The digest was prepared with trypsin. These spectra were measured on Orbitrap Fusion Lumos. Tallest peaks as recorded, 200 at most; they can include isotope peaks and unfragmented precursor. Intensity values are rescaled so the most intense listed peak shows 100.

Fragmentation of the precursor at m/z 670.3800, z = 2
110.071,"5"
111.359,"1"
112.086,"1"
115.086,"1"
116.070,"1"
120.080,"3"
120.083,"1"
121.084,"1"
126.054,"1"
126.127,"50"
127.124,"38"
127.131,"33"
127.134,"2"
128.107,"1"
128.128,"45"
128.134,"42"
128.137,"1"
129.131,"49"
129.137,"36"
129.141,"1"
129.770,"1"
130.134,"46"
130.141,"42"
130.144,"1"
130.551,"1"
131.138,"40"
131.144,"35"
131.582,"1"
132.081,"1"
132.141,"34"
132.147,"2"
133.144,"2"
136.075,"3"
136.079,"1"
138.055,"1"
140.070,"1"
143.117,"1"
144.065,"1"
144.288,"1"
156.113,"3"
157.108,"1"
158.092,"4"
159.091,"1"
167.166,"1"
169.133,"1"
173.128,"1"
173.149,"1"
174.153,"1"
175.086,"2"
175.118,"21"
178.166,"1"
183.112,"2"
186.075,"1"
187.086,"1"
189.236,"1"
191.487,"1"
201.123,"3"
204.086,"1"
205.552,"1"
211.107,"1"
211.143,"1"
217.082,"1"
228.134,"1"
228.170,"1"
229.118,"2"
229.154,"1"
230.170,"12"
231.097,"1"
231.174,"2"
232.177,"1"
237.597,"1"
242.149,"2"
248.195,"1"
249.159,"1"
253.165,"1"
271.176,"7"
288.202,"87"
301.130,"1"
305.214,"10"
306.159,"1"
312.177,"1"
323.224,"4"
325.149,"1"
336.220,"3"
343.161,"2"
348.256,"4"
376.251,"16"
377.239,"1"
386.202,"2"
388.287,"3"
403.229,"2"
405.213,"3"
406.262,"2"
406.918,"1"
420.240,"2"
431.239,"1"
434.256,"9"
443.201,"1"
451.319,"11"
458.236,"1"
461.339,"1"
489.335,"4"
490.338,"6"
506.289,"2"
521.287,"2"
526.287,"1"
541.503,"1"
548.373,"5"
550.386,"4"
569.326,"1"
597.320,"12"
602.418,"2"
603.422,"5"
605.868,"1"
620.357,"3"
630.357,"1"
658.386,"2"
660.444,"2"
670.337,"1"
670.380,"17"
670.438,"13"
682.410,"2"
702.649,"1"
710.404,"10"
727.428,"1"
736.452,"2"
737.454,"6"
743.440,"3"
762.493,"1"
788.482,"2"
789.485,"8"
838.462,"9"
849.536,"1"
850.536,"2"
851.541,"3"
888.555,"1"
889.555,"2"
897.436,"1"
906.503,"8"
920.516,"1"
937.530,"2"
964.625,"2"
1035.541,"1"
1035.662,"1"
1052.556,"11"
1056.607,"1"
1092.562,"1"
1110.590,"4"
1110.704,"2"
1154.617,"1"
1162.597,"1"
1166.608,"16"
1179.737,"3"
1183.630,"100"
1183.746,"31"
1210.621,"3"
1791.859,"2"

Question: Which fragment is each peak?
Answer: y2 = 288.202 | reporter = 126.127 | reporter = 129.131 | reporter = 130.134 | reporter = 128.128 | reporter = 128.134 | reporter = 130.141 | reporter = 131.138 | reporter = 127.124 | reporter = 129.137 | reporter = 131.144 | reporter = 132.141 | reporter = 127.131 | y1 = 175.118 | p^2 = 670.380 | b2 = 597.320 | b6 = 1052.556 | tag ion = 305.214 | b3 = 710.404 | b1 = 434.256 | b4 = 838.462 | y7 = 906.503 | y2-NH3 = 271.176 | y1-NH3 = 158.092 | imm Y = 136.075 | y6 = 743.440 | int. YLQ = 405.213 | a1 = 406.262 | y3 = 403.229 | a3 = 682.410 | b5 = 937.530 | reporter = 132.147 | reporter = 127.134 | reporter = 133.144 | int. QVD = 343.161 | y3-NH3 = 386.202 | a2 = 569.326 | y5 = 630.357 | reporter = 128.137 | reporter = 130.144 | reporter = 129.141 | y1-H2O = 157.108 | imm R-NH3 = 112.086

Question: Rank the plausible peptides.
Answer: {"[TMTpro]-EYLQVDLR": 0.99}

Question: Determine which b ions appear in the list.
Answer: b1, b2, b3, b4, b5 and b6.

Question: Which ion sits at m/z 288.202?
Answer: The peak at m/z 288.202 comes from y2, that is, the last 2 residues (LR), charge 1+.

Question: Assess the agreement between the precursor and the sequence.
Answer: Theory gives m/z 670.3807; the error is then -1.0 ppm.